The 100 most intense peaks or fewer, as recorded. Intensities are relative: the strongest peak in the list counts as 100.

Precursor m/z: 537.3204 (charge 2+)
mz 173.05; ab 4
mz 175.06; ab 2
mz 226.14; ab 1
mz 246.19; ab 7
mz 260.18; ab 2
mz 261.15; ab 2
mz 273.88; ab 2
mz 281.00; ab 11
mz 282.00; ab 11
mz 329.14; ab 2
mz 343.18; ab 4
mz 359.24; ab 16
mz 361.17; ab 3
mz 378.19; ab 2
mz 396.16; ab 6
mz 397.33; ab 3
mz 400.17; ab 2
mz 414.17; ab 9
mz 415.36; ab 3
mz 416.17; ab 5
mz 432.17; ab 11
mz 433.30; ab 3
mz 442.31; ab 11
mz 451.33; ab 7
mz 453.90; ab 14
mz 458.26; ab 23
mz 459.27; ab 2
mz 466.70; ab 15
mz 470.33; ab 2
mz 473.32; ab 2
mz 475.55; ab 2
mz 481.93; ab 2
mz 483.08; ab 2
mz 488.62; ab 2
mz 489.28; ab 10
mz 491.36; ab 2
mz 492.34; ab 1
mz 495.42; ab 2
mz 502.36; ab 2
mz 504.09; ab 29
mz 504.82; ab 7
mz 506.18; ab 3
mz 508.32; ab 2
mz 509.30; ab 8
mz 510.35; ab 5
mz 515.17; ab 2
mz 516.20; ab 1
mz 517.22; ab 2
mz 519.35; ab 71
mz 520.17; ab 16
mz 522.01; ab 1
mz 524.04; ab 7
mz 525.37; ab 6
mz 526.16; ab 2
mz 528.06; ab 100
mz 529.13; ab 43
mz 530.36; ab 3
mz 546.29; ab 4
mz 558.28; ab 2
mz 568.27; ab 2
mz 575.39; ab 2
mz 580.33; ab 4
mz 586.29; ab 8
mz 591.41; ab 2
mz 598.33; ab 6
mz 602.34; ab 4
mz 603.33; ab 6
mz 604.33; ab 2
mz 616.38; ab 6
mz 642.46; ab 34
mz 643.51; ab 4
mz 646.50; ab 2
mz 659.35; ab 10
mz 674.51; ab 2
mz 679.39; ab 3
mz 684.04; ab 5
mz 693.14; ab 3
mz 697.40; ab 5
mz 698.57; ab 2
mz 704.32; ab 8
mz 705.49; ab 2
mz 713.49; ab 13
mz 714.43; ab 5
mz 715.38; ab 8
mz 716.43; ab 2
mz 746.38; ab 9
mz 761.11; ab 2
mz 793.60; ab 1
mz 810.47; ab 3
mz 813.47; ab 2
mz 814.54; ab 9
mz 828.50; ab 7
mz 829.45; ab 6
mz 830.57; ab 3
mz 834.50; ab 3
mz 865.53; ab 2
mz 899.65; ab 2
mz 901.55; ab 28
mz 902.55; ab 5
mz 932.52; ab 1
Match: TASTALAVIAR (confidence 99%)
PTMs: none; Calculated mass: 1072.6241 Da; Precursor error: +2.0 ppm; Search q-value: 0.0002; Neutral mass: 1072.626 Da; Residues whose order the peaks leave open: T1-A2, L6-A7
Matched peaks:
m/z 173.05: b2
m/z 246.19: y2
m/z 343.18: b4-18
m/z 359.24: y3
m/z 361.17: b4
m/z 414.17: b5-18
m/z 415.36: b5-18 M+1
m/z 432.17: b5
m/z 433.30: b5 M+1
m/z 442.31: y9-18(2+)
m/z 458.26: y4
m/z 459.27: y4 M+1
m/z 528.06: precursor-18(2+)
m/z 598.33: b7-18
m/z 616.38: b7
m/z 642.46: y6
m/z 643.51: y6 M+1
m/z 697.40: b8-18
m/z 698.57: b8-18 M+1
m/z 713.49: y7
m/z 714.43: y7 M+1
m/z 715.38: b8
m/z 716.43: b8 M+1
m/z 810.47: b9-18
m/z 814.54: y8
m/z 828.50: b9
m/z 899.65: b10
m/z 901.55: y9
m/z 902.55: y9 M+1

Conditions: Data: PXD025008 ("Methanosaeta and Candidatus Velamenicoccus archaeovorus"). Recorded for this sample: run type: fraction series; organism: Methanosaeta and Candidatus Velamenicoccus archaeovorus (enrichment culture); material: cells; medium: methanogenic medium with limonene as carbon source; extract: 10 000 S pellet (10kS cells); fraction: gel slice 04. Digestion of the proteins employed trypsin. The peptide ions were fragmented by CID; the mass spectrometer was LTQ Orbitrap Velos. Fragment tolerance: 0.5 m/z.